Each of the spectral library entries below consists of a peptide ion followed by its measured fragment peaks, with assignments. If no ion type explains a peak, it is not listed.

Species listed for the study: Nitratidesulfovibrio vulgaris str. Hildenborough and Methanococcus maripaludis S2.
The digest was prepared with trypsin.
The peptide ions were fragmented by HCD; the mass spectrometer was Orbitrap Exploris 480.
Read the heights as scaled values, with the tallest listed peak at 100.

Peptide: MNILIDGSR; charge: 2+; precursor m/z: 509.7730
104.0531	37	imm M
175.1187	5	y1
199.1805	4	IL-CO internal
200.1394	8	NI-CO internal
218.0965	6	a2
227.1754	4	IL internal
228.1348	6	NI internal
229.0649	11	b2-NH3
246.0911	83	b2
302.1453	2	y3-NH3
319.1729	40	y3
331.1795	2	a3
341.2188	3	NIL internal
342.1482	4	b3-NH3
359.1750	27	b3
417.1738	4	y4-NH3
434.2003	29	y4
455.2338	2	b4-NH3
472.2578	4	b4
547.2837	78	y5
642.3607	2	y6-H2O
660.3685	100	y6
773.4532	52	y7
887.4971	24	y8
Confidence: 0.99

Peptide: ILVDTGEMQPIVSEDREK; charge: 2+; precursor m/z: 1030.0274
199.1812	23	a2
227.1762	39	b2
288.1201	3	TGE internal
316.1521	4	VDT internal
326.2449	5	b3
328.1874	4	LVD internal
403.1465	6	DTGE internal
429.2360	4	LVDT internal
432.2582	13	y3
441.2733	9	b4
542.3210	6	b5
599.3422	4	b6
676.3274	7	y5
710.3713	3	b7-H2O
728.3852	13	b7
746.3417	5	y6-NH3
759.3723	3	y13 2+
763.3613	47	y6
809.8939	18	y14 2+
859.4236	10	b8
862.4298	21	y7
867.4114	11	y15 2+
916.9424	20	y16 2+
969.4732	5	b9-H2O
973.4820	6	y17 2+
973.9887	9	y17 2+ iso1
975.5070	5	y8
987.4827	12	b9
1021.0275	9	precursor-H2O 2+
1021.5227	15	precursor-NH3 2+
1054.5527	5	y9-H2O
1072.5669	100	y9
1183.6055	7	y10-NH3
1200.6268	23	y10
1331.6691	20	y11
1460.7147	6	y12
1517.7299	16	y13
1618.7827	8	y14
1832.8788	3	y16
1833.8733	4	y16 iso1
Confidence: 0.99

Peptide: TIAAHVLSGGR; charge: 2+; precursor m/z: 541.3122
110.0717	100	imm H
187.1447	65	a2
215.1402	28	b2
232.1423	14	y2
363.2080	31	y7 2+
376.1964	14	y4
398.7274	17	y8 2+
434.2454	47	y9 2+
489.2798	48	y5
494.2748	16	b5
588.3475	63	y6
725.4064	50	y7
796.4438	29	y8
867.4837	80	y9
Confidence: 0.99

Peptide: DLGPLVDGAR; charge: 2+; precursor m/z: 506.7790
127.0869	16	GP-CO internal
143.1187	3	LG-CO internal
155.0820	21	GP internal
171.1137	4	LG internal
175.1201	6	y1
183.1497	14	PL-CO internal
201.1241	93	a2
211.1453	10	PL internal
229.1189	24	b2
268.1335	2	b3-H2O
268.1665	14	LGP internal
286.1414	7	b3
303.1783	35	y3
364.2098	50	y7 2+
367.2344	3	GPLV internal
383.1938	4	b4
392.7205	14	y8 2+
418.2060	45	y4
497.7709	4	precursor-H2O 2+
517.2749	69	y5
630.3593	42	y6
727.4128	42	y7
767.4034	3	b8
784.4344	100	y8
Confidence: 0.99

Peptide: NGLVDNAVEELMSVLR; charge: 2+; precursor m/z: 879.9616
144.0768	5	a2
172.0719	40	b2
175.1194	7	y1
257.1612	14	a3
267.1460	4	b3-H2O
268.1292	7	b3-NH3
285.1563	100	b3
288.2043	8	y2
301.1142	4	DNA internal
328.1873	2	LVD internal
329.1476	3	VDN internal
367.1974	3	b4-NH3
384.2245	11	b4
387.2728	5	y3
400.1831	7	VDNA internal
474.3044	21	y4
481.2381	3	b5-H2O
482.2296	3	b5-NH3
499.2547	7	b5
596.2681	9	b6-NH3
605.3476	19	y5
666.3225	2	b7-H2O
667.3052	22	b7-NH3
684.3312	12	b7
718.4295	20	y6
766.3752	5	b8-NH3
847.4724	28	y7
958.5076	6	y8-H2O
976.5151	85	y8
1041.4836	2	b10
1057.5719	2	y9-H2O
1075.5841	77	y9
1146.6217	35	y10
1243.6394	3	y11-NH3
1260.6633	35	y11
1357.6921	4	y12-H2O
1358.6725	8	y12-NH3
1375.6921	96	y12
1457.7401	4	y13-NH3
1474.7620	56	y13
Confidence: 0.99